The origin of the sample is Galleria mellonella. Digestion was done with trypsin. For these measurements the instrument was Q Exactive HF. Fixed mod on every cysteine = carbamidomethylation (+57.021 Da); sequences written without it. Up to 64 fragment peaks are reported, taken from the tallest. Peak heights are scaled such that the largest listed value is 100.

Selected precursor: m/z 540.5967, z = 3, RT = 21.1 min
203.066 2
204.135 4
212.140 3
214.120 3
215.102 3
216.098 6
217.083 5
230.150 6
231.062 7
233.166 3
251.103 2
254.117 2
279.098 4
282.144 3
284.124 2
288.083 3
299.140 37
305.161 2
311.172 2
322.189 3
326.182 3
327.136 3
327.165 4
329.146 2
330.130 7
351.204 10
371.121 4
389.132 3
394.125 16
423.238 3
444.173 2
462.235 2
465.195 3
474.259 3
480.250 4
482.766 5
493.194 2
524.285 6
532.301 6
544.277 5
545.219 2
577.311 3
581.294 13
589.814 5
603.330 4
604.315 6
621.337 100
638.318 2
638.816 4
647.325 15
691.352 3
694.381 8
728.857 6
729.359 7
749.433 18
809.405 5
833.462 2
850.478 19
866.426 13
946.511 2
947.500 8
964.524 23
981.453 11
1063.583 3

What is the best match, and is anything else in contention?
YYDDVNTKPTTFR
Probability correct: 0.99
Alternatives: -

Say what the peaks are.
203.066 internal DD-CO, 212.140 internal TK-H2O, 214.120 internal VN, 215.102 internal DV, 216.098 internal NT, 230.150 internal TK, 231.062 internal DD, 251.103 internal YD-CO, 279.098 internal YD, 299.140 a2, 305.161 y2-NH3, 311.172 y5(2+), 322.189 y2, 327.136 b2, 329.146 internal DVN, 330.130 internal DDV, 394.125 internal YDD, 423.238 y3, 444.173 internal DDVN, 474.259 y8-NH3(2+), 482.766 y8(2+), 493.194 internal YDDV, 524.285 y4, 532.301 y9(2+), 581.294 y10-NH3(2+), 589.814 y10(2+), 603.330 y5-H2O, 604.315 y5-NH3, 621.337 y5, 638.318 y11-H2O(2+), 638.816 y11-NH3(2+), 647.325 y11(2+), 728.857 y12(2+), 729.359 y12(2+) isotope, 749.433 y6, 833.462 y7-NH3, 850.478 y7, 946.511 y8-H2O, 947.500 y8-NH3, 964.524 y8, 1063.583 y9

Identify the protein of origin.
Insecticyanin-A-like (LOC113514606, A0ABM3MYY2), residues 195 to 207.

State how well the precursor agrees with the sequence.
Error in ppm: +3.4 (calculated m/z 540.5949).

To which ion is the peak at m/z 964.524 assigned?
The m/z 964.524 peak is y8, meaning the last 8 residues (NTKPTTFR), charge 1+.

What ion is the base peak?
At m/z 621.337 the ion is y5, which denotes the last 5 residues (PTTFR), charge 1+.